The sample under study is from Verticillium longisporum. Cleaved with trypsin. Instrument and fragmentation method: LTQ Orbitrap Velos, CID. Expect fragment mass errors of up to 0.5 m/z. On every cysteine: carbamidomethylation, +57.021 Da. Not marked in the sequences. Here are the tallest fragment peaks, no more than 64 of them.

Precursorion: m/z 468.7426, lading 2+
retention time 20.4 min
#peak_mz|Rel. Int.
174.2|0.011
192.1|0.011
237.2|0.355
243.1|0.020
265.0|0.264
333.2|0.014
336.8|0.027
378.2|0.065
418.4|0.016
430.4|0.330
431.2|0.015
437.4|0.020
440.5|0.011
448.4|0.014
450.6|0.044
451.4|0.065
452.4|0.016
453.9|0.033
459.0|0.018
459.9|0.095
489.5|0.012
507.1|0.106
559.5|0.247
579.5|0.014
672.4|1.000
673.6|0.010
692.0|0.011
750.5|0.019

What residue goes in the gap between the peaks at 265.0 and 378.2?
Gap: 113.2 | Match: leucine or isoleucine (L/I) | Residue mass: 113.1

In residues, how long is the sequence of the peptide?
Peptide length = 8 residues.

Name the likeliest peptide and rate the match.
- TYLEPASR | 0.99

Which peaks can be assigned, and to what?
  237.2 a2
  265.0 b2
  336.8 y6++
  378.2 b3
  430.4 y4
  431.2 y4 isotope
  459.9 parent-H2O++
  507.1 b4
  559.5 y5
  672.4 y6
  673.6 y6 isotope

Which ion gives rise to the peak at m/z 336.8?
Ion: y6++. m/z: 336.8. Corresponds to the last 6 residues (LEPASR), charge 2+.

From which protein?
Unsaturated rhamnogalacturonyl hydrolase YteR like protein (HYQ45_007231, A0A8I2ZMJ0), residues 445 to 452 (not unique: other genes encoding it, 5).